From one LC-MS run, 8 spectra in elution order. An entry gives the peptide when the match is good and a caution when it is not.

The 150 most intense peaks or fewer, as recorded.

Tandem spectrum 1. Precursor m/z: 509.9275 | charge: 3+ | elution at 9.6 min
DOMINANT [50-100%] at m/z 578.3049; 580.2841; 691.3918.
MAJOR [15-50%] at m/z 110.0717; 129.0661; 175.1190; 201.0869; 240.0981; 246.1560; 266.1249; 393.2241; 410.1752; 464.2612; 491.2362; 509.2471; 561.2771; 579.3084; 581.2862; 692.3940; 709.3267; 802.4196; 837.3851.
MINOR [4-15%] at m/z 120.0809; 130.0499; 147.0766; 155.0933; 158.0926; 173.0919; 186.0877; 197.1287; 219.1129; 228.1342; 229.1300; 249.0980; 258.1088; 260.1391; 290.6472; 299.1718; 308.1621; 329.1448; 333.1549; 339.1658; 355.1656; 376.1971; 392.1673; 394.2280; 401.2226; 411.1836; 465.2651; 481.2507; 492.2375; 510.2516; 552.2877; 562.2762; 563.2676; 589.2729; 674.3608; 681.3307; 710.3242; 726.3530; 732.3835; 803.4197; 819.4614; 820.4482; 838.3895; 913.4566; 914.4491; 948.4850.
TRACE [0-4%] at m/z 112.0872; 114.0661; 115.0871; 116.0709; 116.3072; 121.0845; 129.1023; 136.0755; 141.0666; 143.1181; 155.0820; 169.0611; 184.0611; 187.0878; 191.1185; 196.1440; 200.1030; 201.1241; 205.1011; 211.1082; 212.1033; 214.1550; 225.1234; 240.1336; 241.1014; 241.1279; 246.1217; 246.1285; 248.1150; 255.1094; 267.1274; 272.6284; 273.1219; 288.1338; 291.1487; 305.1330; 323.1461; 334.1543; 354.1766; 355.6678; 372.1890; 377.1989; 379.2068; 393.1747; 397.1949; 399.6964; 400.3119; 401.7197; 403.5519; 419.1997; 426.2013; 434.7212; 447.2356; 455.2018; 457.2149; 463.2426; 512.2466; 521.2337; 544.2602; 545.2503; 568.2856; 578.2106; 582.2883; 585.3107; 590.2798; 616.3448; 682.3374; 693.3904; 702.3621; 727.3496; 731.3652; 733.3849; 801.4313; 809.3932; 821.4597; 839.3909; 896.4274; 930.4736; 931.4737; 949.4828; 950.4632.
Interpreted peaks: none made
Interpretation: none found

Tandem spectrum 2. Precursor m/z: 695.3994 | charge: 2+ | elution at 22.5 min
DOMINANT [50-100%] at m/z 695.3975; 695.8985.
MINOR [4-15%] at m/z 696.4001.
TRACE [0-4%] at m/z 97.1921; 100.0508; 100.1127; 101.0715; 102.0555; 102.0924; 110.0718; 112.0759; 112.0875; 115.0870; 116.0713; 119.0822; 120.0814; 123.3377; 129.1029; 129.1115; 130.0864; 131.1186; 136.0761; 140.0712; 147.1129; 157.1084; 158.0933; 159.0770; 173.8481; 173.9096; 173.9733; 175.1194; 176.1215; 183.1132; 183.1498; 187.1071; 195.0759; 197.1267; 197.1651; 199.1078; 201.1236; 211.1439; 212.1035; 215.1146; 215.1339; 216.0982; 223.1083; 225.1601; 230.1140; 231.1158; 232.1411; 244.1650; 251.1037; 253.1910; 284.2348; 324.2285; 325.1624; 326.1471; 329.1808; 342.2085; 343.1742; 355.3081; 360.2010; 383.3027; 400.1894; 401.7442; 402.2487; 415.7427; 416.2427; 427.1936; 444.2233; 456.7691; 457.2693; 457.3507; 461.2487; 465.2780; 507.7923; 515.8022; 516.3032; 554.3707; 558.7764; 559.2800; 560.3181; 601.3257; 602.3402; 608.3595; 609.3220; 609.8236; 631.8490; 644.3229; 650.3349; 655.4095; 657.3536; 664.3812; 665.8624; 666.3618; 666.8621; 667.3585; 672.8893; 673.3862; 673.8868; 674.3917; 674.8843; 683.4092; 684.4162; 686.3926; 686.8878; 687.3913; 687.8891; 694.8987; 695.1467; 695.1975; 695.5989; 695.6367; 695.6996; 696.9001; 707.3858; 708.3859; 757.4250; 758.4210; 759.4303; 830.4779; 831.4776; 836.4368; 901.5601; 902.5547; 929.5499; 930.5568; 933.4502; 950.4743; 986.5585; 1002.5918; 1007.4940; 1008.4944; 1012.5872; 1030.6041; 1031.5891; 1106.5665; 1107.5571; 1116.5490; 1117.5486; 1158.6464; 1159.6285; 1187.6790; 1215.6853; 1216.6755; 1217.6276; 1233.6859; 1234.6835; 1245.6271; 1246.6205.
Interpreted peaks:
mz,ion
101.0715,Imm-Q
102.0555,Imm-E
112.0875,Imm-R-NH3
120.0814,Imm-F
157.1084,y1-H2O
158.0933,y1-NH3
175.1194,y1
176.1215,y1 isotope
183.1132,int VT-H2O
201.1236,int VT
212.1035,int TQ-H2O
215.1146,y2-NH3
230.1140,int TQ
231.1158,int TQ isotope
232.1411,y2
284.2348,b2
329.1808,int VTQ
342.2085,b6++
343.1742,y3-NH3
355.3081,a3
360.2010,y3
383.3027,b3
415.7427,b7++
416.2427,b7++ isotope
444.2233,y4-NH3
456.7691,b8-NH3++
457.2693,b8-NH3++ isotope
461.2487,y4
465.2780,b8++
515.8022,b9++
516.3032,b9++ isotope
554.3707,b5
560.3181,y5
683.4092,b6
684.4162,b6 isotope
686.3926,precursor-H2O++
686.8878,precursor-NH3++
687.3913,precursor-NH3++ isotope
687.8891,precursor-NH3++ 2nd isotope
695.3975,precursor++
707.3858,y6
708.3859,y6 isotope
830.4779,b7
831.4776,b7 isotope
836.4368,y7
901.5601,a8
929.5499,b8
930.5568,b8 isotope
933.4502,y8-NH3
950.4743,y8
1007.4940,y9
1008.4944,y9 isotope
1012.5872,b9-H2O
1030.6041,b9
1106.5665,y10
1158.6464,b10
1187.6790,a11
1215.6853,b11
Interpretation: IK[Trimethyl]VGNEFVTQGR 90%
Calculated monoisotopic mass: 1388.7776 Da
Explained intensity: 53%

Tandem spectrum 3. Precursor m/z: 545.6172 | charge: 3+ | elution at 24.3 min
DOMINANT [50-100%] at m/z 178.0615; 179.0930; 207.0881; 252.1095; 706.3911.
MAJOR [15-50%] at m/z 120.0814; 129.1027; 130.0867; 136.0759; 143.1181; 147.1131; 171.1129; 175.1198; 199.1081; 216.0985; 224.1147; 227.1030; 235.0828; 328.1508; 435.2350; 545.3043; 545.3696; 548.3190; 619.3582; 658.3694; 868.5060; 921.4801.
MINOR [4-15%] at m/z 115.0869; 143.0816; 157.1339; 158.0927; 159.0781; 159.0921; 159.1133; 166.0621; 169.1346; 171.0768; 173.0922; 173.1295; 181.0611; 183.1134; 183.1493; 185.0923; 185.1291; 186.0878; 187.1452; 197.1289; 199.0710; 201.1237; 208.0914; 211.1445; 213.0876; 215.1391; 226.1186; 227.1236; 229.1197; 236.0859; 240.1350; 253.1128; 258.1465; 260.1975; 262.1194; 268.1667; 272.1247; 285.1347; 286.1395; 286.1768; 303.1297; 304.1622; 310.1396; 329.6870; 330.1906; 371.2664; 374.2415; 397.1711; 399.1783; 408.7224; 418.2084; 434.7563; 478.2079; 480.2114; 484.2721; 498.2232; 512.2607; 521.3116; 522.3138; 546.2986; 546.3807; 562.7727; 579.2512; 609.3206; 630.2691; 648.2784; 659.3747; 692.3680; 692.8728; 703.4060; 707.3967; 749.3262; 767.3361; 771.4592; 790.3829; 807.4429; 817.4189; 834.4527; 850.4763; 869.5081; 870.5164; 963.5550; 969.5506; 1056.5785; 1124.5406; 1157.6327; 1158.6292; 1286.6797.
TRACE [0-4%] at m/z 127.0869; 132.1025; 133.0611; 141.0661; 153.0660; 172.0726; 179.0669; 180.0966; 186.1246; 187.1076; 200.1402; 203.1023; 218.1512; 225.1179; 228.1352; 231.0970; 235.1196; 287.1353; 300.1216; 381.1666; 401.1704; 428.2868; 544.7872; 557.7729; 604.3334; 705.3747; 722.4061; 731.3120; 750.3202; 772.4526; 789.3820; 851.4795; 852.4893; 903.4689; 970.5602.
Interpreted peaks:
mz,ion
120.0814,Imm-F
129.1027,y1-H2O
130.0867,y1-NH3
147.1131,y1
224.1147,a2
225.1179,a2 isotope
252.1095,b2
253.1128,b2 isotope
260.1975,y2
286.1395,int STP
310.1396,int PET-H2O
328.1508,int PET
329.6870,y5++
330.1906,y5++ isotope
374.2415,y3
399.1783,int HFN
434.7563,y7++
478.2079,b4
512.2607,int LHFN
521.3116,y4
522.3138,y4 isotope
557.7729,b10++
579.2512,b5
648.2784,b6-H2O
658.3694,y5
659.3747,y5 isotope
692.3680,y12++
692.8728,y12++ isotope
749.3262,b7-H2O
767.3361,b7
771.4592,y6
868.5060,y7
869.5081,y7 isotope
870.5164,y7 2nd isotope
969.5506,y8
970.5602,y8 isotope
1056.5785,y9
1157.6327,y10
1158.6292,y10 isotope
1286.6797,y11
Interpretation: [Carbamidomethyl]-GHPETSTPLHFNLK 50%; alternatively GH[Carbamidomethyl]PETSTPLHFNLK 25%
The doubt is over which residue is modified.

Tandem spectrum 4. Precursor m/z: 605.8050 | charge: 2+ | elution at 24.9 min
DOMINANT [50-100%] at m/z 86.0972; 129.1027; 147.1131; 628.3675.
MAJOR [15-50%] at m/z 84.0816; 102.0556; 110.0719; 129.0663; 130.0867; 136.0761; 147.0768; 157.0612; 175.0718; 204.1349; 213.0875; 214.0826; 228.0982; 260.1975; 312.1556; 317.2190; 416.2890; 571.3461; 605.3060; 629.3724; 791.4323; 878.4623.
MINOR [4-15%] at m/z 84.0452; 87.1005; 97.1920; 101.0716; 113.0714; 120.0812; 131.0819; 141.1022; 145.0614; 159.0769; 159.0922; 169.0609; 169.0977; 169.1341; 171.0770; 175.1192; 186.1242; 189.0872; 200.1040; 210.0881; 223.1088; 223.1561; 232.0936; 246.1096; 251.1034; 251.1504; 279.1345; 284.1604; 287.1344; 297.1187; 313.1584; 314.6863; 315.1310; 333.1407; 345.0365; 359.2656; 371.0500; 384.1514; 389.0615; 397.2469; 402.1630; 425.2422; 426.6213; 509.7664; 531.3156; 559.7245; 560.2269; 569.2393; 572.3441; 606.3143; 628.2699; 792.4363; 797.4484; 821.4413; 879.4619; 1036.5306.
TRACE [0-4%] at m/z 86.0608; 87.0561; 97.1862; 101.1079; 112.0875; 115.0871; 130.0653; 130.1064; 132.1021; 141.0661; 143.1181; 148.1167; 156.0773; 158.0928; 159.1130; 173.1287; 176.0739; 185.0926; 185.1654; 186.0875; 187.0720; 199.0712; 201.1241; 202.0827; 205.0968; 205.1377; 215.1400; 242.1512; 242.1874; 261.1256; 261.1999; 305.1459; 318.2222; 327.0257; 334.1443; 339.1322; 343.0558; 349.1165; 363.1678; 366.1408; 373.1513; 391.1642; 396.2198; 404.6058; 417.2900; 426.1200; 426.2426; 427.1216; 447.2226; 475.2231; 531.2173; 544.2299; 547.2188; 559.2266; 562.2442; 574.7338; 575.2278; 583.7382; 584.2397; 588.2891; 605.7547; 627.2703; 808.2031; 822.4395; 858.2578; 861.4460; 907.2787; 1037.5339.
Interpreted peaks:
mz,ion
84.0816,Imm-K-NH3
86.0972,Imm-L/I
87.1005,Imm-L/I isotope
101.1079,Imm-K
129.1027,y1-H2O
130.0867,y1-NH3
130.1064,y1-H2O isotope
131.0819,int GT-CO
136.0761,Imm-Y
141.0661,int GT-H2O
145.0614,int SG
147.0768,a2
147.1131,y1
148.1167,y1 isotope
157.0612,b2-H2O
159.0769,int GT
171.0770,int TS-H2O
175.0718,b2
176.0739,b2 isotope
189.0872,int TS
214.0826,b3-H2O
223.1088,int SY-CO
228.0982,int SGT-H2O
232.0936,b3
242.1874,y2-H2O
246.1096,int SGT
251.1034,int SY
260.1975,y2
261.1256,int YP
261.1999,y2 isotope
305.1459,a4
314.6863,y5++
315.1310,b4-H2O
333.1407,b4
359.2656,y3
396.2198,y6++
402.1630,b5-H2O
509.7664,y9-H2O++
531.3156,y4
628.3675,y5
629.3724,y5 isotope
791.4323,y6
792.4363,y6 isotope
878.4623,y7
879.4619,y7 isotope
1036.5306,y9
1037.5339,y9 isotope
Interpretation: SSGTSYPD[Carbamidomethyl]VLK 70%

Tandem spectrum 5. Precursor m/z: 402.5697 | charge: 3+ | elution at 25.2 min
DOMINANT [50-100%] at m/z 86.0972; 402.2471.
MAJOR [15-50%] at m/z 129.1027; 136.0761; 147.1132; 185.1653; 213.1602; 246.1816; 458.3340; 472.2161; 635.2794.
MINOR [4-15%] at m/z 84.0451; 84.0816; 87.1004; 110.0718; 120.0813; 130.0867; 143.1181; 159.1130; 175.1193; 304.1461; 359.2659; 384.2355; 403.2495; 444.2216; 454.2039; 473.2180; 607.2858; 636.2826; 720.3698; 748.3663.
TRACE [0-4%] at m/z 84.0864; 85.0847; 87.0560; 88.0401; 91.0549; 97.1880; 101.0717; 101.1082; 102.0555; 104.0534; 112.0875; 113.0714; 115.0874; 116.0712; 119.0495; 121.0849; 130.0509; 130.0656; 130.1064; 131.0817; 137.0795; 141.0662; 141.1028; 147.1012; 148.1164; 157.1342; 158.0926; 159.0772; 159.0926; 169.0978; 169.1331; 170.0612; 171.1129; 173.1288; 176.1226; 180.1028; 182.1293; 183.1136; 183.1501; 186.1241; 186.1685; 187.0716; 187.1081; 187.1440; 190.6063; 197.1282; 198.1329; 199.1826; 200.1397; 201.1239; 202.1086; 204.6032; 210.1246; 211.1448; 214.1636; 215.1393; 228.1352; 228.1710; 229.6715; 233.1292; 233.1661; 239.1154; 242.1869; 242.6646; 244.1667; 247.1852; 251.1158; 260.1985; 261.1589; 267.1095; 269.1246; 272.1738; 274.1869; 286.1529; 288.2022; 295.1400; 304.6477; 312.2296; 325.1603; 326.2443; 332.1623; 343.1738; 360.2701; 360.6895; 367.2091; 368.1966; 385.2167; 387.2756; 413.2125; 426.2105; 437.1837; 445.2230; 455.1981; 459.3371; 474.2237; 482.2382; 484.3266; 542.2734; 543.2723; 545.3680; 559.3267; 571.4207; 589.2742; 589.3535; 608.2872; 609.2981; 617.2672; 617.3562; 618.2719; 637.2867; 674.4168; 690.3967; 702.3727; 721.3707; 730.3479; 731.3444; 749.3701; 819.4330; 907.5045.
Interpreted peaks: none made
Interpretation: not identified

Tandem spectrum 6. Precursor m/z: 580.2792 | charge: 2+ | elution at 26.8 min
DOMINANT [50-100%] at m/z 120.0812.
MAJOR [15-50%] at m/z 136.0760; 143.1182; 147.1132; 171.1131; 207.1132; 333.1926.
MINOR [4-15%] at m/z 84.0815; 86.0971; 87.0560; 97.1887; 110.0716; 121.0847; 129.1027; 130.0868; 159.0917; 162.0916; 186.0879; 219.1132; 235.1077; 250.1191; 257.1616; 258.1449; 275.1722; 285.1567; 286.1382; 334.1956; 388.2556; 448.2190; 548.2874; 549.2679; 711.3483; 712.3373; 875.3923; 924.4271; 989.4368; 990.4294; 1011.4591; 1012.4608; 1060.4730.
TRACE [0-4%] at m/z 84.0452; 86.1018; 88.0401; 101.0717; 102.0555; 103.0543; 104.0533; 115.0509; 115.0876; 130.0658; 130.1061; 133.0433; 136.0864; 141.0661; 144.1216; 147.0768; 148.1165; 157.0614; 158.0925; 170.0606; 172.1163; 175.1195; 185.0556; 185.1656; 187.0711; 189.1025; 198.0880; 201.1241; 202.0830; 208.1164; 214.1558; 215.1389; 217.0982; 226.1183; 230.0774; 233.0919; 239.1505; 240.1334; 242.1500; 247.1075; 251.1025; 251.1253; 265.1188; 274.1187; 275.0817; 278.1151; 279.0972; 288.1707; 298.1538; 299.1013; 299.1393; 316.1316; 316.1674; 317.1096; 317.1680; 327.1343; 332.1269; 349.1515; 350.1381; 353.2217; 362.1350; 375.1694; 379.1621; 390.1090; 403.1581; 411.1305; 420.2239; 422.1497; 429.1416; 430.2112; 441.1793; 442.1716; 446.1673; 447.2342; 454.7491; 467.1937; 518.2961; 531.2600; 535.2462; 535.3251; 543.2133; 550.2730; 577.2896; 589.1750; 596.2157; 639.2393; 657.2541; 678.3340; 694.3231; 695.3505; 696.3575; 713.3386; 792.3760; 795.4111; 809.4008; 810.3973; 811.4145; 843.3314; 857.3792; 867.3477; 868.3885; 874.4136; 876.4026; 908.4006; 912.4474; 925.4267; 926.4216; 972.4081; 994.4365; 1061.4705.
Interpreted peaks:
mz,ion
84.0815,Imm-K-NH3
87.0560,Imm-N
129.1027,y1-H2O
130.0868,y1-NH3
130.1061,y1-H2O isotope
136.0760,Imm-Y
143.1182,a2
144.1216,a2 isotope
147.1132,y1
148.1165,y1 isotope
159.0917,Imm-W
171.1131,b2
172.1163,b2 isotope
257.1616,a3
285.1567,b3
316.1674,y2-NH3
317.1680,y2-NH3 isotope
333.1926,y2
334.1956,y2 isotope
349.1515,int ANY
420.2239,a4
430.2112,b4-H2O
441.1793,int NYY
448.2190,b4
531.2600,y4-H2O
543.2133,int YYTN[Deamidated]
549.2679,y4
550.2730,y4 isotope
694.3231,b6-H2O
712.3373,b6
713.3386,b6 isotope
857.3792,y6-H2O
875.3923,y6
876.4026,y6 isotope
972.4081,y7-NH3
989.4368,y7
1060.4730,y8
1061.4705,y8 isotope
Interpretation: VANYYTN[Deamidated]WK 80%; alternatively VAN[Deamidated]YYTNWK 15%
The doubt is over which residue is modified.

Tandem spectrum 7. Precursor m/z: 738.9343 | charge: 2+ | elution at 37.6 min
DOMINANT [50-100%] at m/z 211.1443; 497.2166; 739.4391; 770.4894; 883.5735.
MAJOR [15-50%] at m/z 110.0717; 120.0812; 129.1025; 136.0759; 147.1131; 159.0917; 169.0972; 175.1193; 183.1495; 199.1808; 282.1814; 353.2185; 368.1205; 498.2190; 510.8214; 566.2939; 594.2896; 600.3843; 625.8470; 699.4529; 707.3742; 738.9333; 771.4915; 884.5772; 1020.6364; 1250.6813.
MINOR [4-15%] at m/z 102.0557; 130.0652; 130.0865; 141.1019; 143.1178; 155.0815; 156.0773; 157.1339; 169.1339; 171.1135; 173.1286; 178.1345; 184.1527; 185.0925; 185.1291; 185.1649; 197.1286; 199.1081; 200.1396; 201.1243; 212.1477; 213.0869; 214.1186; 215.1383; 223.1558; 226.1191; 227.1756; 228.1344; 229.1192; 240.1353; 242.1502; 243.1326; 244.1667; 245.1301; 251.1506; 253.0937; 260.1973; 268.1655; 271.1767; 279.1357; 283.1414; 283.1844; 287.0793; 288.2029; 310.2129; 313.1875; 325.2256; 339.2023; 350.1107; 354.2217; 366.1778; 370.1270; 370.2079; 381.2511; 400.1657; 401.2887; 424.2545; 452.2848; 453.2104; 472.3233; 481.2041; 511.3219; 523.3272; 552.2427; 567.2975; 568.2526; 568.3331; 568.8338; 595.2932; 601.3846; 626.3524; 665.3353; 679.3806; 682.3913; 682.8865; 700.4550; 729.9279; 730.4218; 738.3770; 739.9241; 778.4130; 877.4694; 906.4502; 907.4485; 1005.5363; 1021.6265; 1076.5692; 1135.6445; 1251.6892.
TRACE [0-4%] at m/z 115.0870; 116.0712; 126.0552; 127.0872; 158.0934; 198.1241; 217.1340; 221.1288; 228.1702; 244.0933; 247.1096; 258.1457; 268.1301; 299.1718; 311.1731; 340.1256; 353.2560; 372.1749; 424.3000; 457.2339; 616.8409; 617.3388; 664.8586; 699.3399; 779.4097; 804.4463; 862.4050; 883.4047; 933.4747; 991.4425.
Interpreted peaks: none made
Interpretation: unknown

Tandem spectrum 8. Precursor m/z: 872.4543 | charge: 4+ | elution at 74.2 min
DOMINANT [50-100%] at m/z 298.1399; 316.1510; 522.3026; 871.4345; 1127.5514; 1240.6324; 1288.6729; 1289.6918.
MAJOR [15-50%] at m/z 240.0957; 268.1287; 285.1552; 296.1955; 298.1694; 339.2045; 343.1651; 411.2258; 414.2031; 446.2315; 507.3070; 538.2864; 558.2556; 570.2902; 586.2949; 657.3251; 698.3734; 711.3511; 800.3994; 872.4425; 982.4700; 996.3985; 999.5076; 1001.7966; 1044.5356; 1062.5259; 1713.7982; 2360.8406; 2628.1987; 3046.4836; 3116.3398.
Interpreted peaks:
mz,ion
285.1552,int VNA
298.1399,b3-H2O
316.1510,b3
339.2045,int PQL
411.2258,b4-H2O
522.3026,y4
558.2556,int PAPYE
657.3251,int PAPYEV
800.3994,y6
982.4700,y8-NH3
999.5076,y8
1062.5259,y18-NH3++
1127.5514,y9
1240.6324,y10
Interpretation: DVTLPAPYEVYPQLFVNAEVIQQAYDAYLR via the M+1 peak 55%

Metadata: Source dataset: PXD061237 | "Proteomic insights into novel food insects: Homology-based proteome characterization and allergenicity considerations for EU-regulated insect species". Six edible insect species were profiled by nanoflow LC-MS/MS to build homology-based protein databases and detect allergens. The design compares species rather than treatments. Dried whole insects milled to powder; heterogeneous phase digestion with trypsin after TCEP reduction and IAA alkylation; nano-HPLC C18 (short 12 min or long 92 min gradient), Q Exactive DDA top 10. Sample conditions: material: dried whole insect powder. Enzyme: trypsin. Which instrument? Q Exactive HF.